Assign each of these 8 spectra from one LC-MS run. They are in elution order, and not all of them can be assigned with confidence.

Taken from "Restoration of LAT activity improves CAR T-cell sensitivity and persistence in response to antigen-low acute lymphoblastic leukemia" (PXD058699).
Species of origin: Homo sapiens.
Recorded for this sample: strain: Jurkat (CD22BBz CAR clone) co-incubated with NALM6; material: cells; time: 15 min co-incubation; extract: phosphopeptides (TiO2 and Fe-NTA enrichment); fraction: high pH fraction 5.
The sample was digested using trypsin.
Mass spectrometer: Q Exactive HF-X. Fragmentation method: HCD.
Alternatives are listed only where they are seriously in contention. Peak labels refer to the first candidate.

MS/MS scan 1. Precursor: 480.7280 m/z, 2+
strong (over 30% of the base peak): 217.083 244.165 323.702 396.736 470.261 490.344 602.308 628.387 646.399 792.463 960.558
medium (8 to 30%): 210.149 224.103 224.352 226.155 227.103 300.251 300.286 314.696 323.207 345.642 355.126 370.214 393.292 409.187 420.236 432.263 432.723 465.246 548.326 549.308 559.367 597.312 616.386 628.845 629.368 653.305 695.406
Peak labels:
217.083: b2
323.702: y6-H3PO4 2+
393.292: y3
490.344: y4
559.367: y5-H3PO4
646.399: y6-H3PO4
Match: SESS(+79.97)PIVR(+6.02)
Confidence: 60%
Also possible: something unlisted [40%]

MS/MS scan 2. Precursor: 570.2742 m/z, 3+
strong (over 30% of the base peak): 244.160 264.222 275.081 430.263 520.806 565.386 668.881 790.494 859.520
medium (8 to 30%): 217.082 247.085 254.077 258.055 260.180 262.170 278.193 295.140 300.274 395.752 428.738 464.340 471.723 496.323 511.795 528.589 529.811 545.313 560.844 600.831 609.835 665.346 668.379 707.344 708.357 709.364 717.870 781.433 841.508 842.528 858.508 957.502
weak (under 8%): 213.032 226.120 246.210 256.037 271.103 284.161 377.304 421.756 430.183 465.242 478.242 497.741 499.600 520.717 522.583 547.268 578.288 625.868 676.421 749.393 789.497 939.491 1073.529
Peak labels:
217.082: internal SE
226.120: internal PQ
244.160: internal EK(+4.03)-H2O
246.210: y2-H2O
247.085: a2
258.055: b2-NH3
262.170: internal EK(+4.03)
264.222: y2
275.081: b2
377.304: y3
395.752: y7 2+
430.263: y8-H3PO4 2+
464.340: y4
478.242: internal SEEK(+4.03)
496.323: y9-H3PO4 2+
545.313: y9 2+
560.844: y10-H3PO4 2+
565.386: y5
600.831: y10-H2O 2+
609.835: y10 2+
665.346: y11-H2O 2+
668.881: y12-H3PO4 2+
676.421: y6-NH3
709.364: y12-NH3 2+
717.870: y12 2+
790.494: y7
859.520: y8-H3PO4
939.491: y8-H2O
957.502: y8
Match: NC(+57.02)SEEK(+4.03)S(+79.97)PQTSILK(+4.03)
Confidence: 99%
Calculated mass: 1707.7990 Da; Cleavages seen: 9 of 13; Protein match: RING finger protein 214 (RNF214, Q8ND24); Position in protein: 148-161; Residues whose order the peaks leave open: N1-C2, S3-E4, P8-Q9, L13-K14

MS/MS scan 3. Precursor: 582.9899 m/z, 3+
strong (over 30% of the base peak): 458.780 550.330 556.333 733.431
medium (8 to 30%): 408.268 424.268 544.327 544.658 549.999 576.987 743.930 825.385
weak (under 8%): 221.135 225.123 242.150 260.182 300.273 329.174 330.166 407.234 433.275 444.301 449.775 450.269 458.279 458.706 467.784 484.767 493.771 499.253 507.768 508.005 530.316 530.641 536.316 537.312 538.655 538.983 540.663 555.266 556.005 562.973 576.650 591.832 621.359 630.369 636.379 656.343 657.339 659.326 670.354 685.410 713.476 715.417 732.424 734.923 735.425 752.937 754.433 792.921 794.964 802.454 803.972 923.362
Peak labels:
221.135: y2-NH3
260.182: b2
408.268: y4
424.268: b8 2+
444.301: b4
458.780: b9-H3PO4 2+
499.253: b9-NH3 2+
507.768: b9 2+
537.312: y5
550.330: p-H3PO4 3+
576.987: p-H2O 3+
621.359: b12-H3PO4 2+
636.379: y6
670.354: b12 2+
685.410: b7
715.417: y7-H2O
733.431: y7
734.923: b15-H3PO4 2+
735.425: b15-H3PO4 2+ isotope
743.930: y15-H3PO4 2+
792.921: y15 2+
802.454: y8-H3PO4
Match: R(+6.02)PLAPSGR(+6.02)S(+79.97)PVEGLGR(+6.02)
Confidence: 99%
Calculated mass: 1745.9436 Da; Cleavages seen: 9 of 15; Protein match: U5 small nuclear ribonucleoprotein TSSC4 (TSSC4, Q9Y5U2); Position in protein: 124-139; Residues whose order the peaks leave open: L3-A4, P5-G7, G13-R16

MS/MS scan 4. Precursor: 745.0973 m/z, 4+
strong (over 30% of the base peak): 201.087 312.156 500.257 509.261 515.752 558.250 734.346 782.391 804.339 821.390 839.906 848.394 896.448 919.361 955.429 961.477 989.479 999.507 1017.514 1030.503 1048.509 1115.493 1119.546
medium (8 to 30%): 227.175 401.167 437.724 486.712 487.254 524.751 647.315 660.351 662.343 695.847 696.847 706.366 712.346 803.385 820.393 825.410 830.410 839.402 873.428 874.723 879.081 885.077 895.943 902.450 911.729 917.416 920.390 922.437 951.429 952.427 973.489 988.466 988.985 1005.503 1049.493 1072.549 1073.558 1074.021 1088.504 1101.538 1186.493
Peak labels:
227.175: b2
647.315: b6-H2O
660.351: y11 2+
734.346: b7-H3PO4
782.391: y13 2+
825.410: y7
839.906: y14 2+
874.723: y23 3+
896.448: y15 2+
955.429: y25 3+
989.479: y17 2+
1088.504: b11-H3PO4
Match: ILEDHGS(+79.97)PAGEIDDEDK(+4.03)DK(+4.03)DETETVK(+4.03)
Confidence: 90%
Calculated mass: 2976.3514 Da; Cleavages seen: 9 of 25; Protein match: Pericentriolar material 1 protein (PCM1, Q15154); Position in protein: 1724-1749; Residues whose order the peaks leave open: D4-A9, G10-E11, D14-E15, D16-K19, D20-K26

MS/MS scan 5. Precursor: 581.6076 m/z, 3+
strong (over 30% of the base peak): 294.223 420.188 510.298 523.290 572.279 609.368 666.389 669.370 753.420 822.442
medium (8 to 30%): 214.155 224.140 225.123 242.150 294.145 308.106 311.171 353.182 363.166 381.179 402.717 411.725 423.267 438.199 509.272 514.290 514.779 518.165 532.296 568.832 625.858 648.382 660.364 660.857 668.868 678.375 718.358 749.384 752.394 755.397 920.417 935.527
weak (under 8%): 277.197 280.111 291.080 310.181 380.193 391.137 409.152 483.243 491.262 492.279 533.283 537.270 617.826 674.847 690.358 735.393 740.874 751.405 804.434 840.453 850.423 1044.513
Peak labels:
277.197: y2-NH3
280.111: a2
294.223: y2
308.106: b2
423.267: y3
537.270: y9-NH3 2+
568.832: y11-H3PO4 2+
617.826: y11 2+
625.858: y12-H3PO4 2+
648.382: y6
669.370: y13-H3PO4 2+
674.847: y12 2+
718.358: y13 2+
749.384: y14-H3PO4 2+
Match: FC(+57.02)SNSGR(+6.02)LS(+79.97)GPAELR(+6.02)
Confidence: 85%
Also possible: FC(+57.02)SNS(+79.97)GR(+6.02)LSGPAELR(+6.02) [10%]
Calculated mass: 1741.8010 Da; Cleavages seen: 6 of 14; Protein match: Melanoma inhibitory activity protein 2 (MIA2, Q96PC5); Position in protein: 1235-1249; Residues whose order the peaks leave open: F1-C2, S5-S9, G10-A12, L14-R15

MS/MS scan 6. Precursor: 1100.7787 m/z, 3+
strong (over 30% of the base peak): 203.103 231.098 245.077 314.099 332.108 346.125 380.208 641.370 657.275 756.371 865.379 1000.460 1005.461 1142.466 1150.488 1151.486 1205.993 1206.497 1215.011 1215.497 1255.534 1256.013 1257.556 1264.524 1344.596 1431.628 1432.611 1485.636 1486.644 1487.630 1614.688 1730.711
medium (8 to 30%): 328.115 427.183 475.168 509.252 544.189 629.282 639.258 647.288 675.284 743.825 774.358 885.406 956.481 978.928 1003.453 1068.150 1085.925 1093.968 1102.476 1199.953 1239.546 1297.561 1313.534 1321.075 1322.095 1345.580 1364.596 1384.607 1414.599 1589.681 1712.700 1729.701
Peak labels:
203.103: a2
231.098: b2
245.077: internal ED
314.099: internal DES-H2O
328.115: b3-H2O
332.108: internal DES
346.125: b3
380.208: y3
475.168: b4
509.252: y4
544.189: b5-H2O
641.370: y5
647.288: a6
657.275: b6-H2O
675.284: b6
774.358: b7
978.928: y17-H3PO4 2+
1000.460: y8
1142.466: y19 2+
1150.488: y20-H3PO4 2+
1215.011: y21-H3PO4 2+
1264.524: y22-H3PO4 2+
1313.534: y22 2+
1321.075: y23-H3PO4 2+
1364.596: y24-H3PO4 2+
1384.607: y12-H3PO4
1485.636: y13-H3PO4
1486.644: y26-H3PO4 2+
1614.688: y14-H3PO4
1729.701: y15-H3PO4
1730.711: y15-H3PO4 isotope
Match: TEDESLVENNDNIDETEGS(+79.97)EEDDK(+4.03)ENDK(+4.03)
Confidence: 95%
Calculated mass: 3299.3086 Da; Cleavages seen: 10 of 27; Protein match: Isoform 2 of Nuclear autoantigenic sperm protein (NASP, P49321-2); Position in protein: 123-150; Residues whose order the peaks leave open: T1-E2, S5-L6, E8-N9, N10-E20, E21-D23, N26-K28

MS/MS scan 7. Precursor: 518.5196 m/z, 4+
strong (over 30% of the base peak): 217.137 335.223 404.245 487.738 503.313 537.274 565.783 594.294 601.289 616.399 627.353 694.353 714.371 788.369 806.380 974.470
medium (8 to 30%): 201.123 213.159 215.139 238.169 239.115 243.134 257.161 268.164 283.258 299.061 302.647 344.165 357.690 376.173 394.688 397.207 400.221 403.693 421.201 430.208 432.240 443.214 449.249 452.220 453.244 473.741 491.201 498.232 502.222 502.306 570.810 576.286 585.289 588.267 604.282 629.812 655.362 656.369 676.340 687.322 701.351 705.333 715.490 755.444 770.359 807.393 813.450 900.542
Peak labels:
213.159: internal VL
215.139: internal LT
238.169: y2
239.115: b2
268.164: internal PAV
302.647: b5 2+
335.223: y3
344.165: b6-H2O 2+
357.690: y6 2+
376.173: b3
394.688: b7-H2O 2+
403.693: b7 2+
404.245: y4-H3PO4
443.214: b8-H2O 2+
452.220: b8 2+
453.244: internal PAVGGA
487.738: b9 2+
491.201: b4
502.222: y4
503.313: y5-H3PO4
537.274: b10 2+
565.783: b11 2+
576.286: a5
585.289: b12-H2O 2+
594.294: b12 2+
601.289: y5
604.282: b5
616.399: y6-H3PO4
629.812: b13 2+
687.322: b6-H2O
705.333: b6
714.371: y6
788.369: b7-H2O
806.380: b7
900.542: y10-H3PO4
974.470: b9
Match: THHDLTTPAVGGAVLVS(+79.97)PSK(+4.03)
Confidence: 99%
Calculated mass: 2070.0449 Da; Cleavages seen: 17 of 19; Protein match: Nuclear protein MDM1 (MDM1, Q8TC05); Position in protein: 527-546; Residues whose order the peaks leave open: T1-H2, S19-K20

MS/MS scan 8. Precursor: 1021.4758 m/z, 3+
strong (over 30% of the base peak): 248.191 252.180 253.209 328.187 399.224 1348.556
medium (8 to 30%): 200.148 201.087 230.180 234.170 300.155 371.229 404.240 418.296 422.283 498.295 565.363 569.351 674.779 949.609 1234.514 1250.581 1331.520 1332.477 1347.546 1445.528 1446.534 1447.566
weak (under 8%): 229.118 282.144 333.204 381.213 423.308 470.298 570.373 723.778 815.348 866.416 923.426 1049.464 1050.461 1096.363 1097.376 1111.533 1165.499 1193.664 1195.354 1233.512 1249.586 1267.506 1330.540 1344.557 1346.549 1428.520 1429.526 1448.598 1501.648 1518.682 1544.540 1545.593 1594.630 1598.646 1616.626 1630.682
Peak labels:
674.779: b13-NH3 2+
949.609: y8
1111.533: b11
1193.664: y10
1347.546: b13-H2O
1348.556: b13-NH3
Match: ASSISLDHNSVS(+79.97)SSSENSDEPLNLTFIK(+4.03)
Confidence: 10%
Also possible: ASSISLDHNSVSSSSENS(+79.97)DEPLNLTFIK(+4.03) [10%]; ASSISLDHNSVSS(+79.97)SSENSDEPLNLTFIK(+4.03) [5%]; ASSISLDHNSVSSSS(+79.97)ENSDEPLNLTFIK(+4.03) [5%]; something unlisted [70%]